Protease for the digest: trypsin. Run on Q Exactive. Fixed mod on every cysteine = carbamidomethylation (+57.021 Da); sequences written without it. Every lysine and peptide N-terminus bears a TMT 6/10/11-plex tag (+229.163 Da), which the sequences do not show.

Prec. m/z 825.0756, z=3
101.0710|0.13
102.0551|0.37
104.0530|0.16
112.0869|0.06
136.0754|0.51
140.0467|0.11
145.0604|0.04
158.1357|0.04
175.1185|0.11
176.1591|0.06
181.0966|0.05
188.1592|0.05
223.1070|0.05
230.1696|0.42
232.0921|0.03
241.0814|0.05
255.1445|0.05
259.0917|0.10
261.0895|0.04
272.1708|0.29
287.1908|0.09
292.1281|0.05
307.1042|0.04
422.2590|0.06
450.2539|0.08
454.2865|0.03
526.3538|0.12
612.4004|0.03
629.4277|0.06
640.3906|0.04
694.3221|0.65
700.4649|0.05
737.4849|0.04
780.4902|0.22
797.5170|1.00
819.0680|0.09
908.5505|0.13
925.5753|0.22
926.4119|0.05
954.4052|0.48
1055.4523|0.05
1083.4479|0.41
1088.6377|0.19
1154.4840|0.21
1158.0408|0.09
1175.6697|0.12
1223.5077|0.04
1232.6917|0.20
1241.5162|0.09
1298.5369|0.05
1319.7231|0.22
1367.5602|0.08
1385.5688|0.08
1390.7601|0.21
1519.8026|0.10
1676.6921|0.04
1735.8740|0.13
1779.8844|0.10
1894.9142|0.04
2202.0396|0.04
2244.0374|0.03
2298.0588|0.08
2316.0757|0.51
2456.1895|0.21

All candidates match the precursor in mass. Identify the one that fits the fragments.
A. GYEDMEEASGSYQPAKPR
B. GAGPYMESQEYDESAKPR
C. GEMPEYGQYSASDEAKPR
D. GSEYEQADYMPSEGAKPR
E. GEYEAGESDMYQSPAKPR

It's A: GYEDMEEASGSYQPAKPR.

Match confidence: confident, 99%
Peak assignments: [(175.1185, "y1"), (272.1708, "y2"), (629.4277, "y3"), (700.4649, "y4"), (797.5170, "y5"), (925.5753, "y6"), (1088.6377, "y7"), (1175.6697, "y8"), (1232.6917, "y9"), (1319.7231, "y10"), (1390.7601, "y11"), (1519.8026, "y12"), (1779.8844, "y14"), (1894.9142, "y15"), (287.1908, "b1"), (450.2539, "b2"), (694.3221, "b4"), (954.4052, "b6"), (1083.4479, "b7"), (1154.4840, "b8"), (1241.5162, "b9"), (1298.5369, "b10"), (1385.5688, "b11"), (1676.6921, "b13"), (2202.0396, "b16"), (255.1445, "y2-NH3"), (612.4004, "y3-NH3"), (780.4902, "y5-NH3"), (908.5505, "y6-NH3"), (1223.5077, "b9-H2O"), (1367.5602, "b11-H2O"), (422.2590, "a2"), (926.4119, "a6"), (1055.4523, "a7"), (819.0680, "prec-H2O^3+"), (145.0604, "int(SG)"), (232.0921, "int(SGS)"), (241.0814, "int(EE-H2O)"), (259.0917, "int(EE)"), (261.0895, "int(ME)"), (292.1281, "int(YQ)"), (526.3538, "int(PAK)"), (101.0710, "immonium Q"), (102.0551, "immonium E"), (104.0530, "immonium M"), (112.0869, "immonium R-NH3"), (136.0754, "immonium Y"), (230.1696, "intact tag")]